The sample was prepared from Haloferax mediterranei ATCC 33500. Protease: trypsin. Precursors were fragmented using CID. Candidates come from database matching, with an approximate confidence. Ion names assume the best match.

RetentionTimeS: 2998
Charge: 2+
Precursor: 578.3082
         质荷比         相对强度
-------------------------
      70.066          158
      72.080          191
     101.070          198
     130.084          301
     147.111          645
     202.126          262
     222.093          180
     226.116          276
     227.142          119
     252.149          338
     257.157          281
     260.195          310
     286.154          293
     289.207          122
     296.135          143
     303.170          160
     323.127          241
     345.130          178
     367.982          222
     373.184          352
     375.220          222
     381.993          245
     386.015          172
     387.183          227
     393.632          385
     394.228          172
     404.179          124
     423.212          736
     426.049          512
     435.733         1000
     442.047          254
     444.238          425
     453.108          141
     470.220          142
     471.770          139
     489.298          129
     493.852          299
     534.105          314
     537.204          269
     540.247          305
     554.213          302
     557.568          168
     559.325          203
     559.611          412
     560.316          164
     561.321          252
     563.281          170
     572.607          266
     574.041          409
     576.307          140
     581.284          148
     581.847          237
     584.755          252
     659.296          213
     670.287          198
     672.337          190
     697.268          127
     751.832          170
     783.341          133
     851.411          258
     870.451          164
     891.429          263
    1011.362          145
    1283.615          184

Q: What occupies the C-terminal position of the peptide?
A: Lysine, written K.

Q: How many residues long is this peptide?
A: It contains 10 residues.

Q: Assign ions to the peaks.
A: 147.111: y1 +K; 260.195: y2 +I; 375.220: y3 +D; 870.451: y8; 435.733: y8^2; 286.154: b2 +VW; 423.212: b3 +H; 581.284: b5 +AS; 130.084: y1-NH3; 444.238: y4-H2O; 296.135: int(HAS); 72.080: imm. V

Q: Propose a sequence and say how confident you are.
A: VWHASLSDIK
How sure: 0.90